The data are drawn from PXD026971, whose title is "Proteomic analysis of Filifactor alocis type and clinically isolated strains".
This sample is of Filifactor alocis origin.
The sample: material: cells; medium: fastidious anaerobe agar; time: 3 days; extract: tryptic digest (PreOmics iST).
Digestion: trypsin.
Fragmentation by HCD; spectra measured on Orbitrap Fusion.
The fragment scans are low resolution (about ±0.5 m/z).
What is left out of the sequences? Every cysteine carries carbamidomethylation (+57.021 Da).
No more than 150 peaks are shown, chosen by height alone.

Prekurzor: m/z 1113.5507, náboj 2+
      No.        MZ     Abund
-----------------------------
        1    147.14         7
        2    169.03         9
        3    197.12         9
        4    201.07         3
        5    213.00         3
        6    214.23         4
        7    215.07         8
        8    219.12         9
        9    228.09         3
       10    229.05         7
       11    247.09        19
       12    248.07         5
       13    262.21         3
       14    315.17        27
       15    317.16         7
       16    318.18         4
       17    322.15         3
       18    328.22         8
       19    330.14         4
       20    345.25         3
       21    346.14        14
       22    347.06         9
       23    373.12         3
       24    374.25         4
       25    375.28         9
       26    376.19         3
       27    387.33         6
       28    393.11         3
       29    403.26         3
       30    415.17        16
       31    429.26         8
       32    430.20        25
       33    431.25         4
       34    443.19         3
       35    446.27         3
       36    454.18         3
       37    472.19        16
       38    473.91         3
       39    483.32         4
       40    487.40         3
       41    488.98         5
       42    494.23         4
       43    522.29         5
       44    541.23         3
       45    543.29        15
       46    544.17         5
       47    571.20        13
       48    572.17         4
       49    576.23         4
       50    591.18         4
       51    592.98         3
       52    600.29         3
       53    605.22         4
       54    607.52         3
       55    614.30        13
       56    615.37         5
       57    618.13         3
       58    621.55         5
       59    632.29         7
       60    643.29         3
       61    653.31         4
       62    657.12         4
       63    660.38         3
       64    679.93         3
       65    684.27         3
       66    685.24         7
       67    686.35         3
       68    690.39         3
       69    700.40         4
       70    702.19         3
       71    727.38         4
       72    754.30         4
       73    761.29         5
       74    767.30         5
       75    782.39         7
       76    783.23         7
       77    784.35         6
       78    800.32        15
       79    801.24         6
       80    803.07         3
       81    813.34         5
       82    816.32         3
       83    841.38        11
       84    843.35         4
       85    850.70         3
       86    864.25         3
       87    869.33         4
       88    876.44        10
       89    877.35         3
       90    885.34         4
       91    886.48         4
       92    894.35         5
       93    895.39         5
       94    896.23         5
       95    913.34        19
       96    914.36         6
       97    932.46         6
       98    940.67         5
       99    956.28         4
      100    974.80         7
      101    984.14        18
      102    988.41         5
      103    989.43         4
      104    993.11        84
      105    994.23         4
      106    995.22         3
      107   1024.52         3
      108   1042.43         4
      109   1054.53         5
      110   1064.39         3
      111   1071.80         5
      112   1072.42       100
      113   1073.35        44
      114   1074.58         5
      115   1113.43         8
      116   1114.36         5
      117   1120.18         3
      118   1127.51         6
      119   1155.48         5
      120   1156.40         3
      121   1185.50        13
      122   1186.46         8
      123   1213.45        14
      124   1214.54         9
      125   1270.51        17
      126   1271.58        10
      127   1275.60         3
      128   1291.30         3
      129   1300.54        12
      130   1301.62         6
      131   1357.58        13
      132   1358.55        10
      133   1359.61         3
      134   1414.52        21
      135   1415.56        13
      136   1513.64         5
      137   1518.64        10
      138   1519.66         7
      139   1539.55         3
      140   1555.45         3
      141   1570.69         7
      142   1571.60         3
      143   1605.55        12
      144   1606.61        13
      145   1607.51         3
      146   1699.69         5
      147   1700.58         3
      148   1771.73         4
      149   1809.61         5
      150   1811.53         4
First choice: VFVAGFSCSGPQ[+0.9840]FNLAIDPAK
Confidence: 70%
Other possibilities: VFVAGFSCSGPQFN[+0.9840]LAIDPAK (20%)
Source protein: HesB-like selenoprotein (HMPREF0389_00528, D6GSH0)
Residues: 47-67
Species: Filifactor alocis
Measured neutral mass: 2225.087 Da
Assigned peaks for the leading candidate: 315.17 is y3, 430.20 is y4, 247.09 is b2, 543.29 is y5, 346.14 is b3, 614.30 is y6, 1357.58 is a13, 841.38 is y8, 1518.64 is y14, 1271.58 is y12, 219.12 is a2, 328.22 is b3-H2O, 229.05 is b2-H2O, 147.14 is y1, 1519.66 is y14 13C, 544.17 is y5 13C, 615.37 is y6 13C, 988.41 is y9, 727.38 is y7, 431.25 is y4 13C, 201.07 is y2-NH3, 690.39 is b7-H2O, 446.27 is a5